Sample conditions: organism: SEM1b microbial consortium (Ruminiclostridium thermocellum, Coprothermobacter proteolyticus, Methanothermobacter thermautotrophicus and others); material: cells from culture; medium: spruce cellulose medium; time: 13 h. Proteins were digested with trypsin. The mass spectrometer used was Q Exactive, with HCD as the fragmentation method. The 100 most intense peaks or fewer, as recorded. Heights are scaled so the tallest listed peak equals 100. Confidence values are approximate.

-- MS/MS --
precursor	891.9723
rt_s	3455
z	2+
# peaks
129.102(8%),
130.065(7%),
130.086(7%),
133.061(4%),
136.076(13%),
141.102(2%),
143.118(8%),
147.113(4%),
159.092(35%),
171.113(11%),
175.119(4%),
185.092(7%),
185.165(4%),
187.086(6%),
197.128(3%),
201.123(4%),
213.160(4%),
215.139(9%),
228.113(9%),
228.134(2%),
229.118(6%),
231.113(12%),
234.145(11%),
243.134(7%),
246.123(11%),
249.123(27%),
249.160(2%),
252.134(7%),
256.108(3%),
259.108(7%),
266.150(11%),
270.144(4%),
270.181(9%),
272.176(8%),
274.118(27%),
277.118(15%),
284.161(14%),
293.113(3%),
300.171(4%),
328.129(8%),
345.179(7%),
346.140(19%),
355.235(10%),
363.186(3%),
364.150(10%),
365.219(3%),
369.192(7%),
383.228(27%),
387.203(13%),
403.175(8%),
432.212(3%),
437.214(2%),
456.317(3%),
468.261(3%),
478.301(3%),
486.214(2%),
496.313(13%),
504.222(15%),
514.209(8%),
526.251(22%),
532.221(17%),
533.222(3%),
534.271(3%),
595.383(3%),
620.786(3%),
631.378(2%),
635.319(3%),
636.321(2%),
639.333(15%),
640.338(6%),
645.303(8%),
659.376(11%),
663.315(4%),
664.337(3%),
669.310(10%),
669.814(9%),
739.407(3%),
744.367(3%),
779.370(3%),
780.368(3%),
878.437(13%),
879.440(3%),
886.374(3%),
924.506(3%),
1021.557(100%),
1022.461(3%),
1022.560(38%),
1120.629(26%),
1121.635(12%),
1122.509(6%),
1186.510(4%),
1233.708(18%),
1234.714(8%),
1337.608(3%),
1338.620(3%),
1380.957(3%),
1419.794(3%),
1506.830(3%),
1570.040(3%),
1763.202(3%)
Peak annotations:
ion	m/z
y1-H2O	129.102
y1-NH3	130.086
imm. Y	136.076
y1	147.113
imm. W	159.092
int PS	185.092
int LV-CO	185.165
int VP	197.128
int LV	213.160
y2	234.145
int SW-CO	246.123
a2	249.123
int SW-H2O	256.108
b2-H2O	259.108
int VPS-H2O	266.150
int WL-CO	272.176
int SW	274.118
b2	277.118
int VPS	284.161
int YE	293.113
int WL	300.171
y3-H2O	345.179
b3-H2O	346.140
y3	363.186
b3	364.150
int SWL-H2O	369.192
int VPSV	383.228
int SWL	387.203
int PSVVL	496.313
y4	526.251
b4-H2O	532.221
b4-H2O M+1	533.222
int FSWL	534.271
a5	635.319
a5 M+1	636.321
y5	639.333
y5 M+1	640.338
b5-H2O	645.303
int PSVVLY	659.376
b5	663.315
b6-H2O	744.367
y8	924.506
y9	1021.557
y9 M+1	1022.560
y10	1120.629
y10 M+1	1121.635
y11	1233.708
y11 M+1	1234.714
y12	1419.794
y13	1506.830
Match: EFSWLVPSVVLYESK
Match probability: 99%
Share of listed intensity explained: 70% | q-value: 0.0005 | Protein match: RNA 2',3'-cyclic phosphodiesterase (COPRO5265_0820, B5Y8R2) | Order not fixed by the main ion series: E1-F2, S8-V10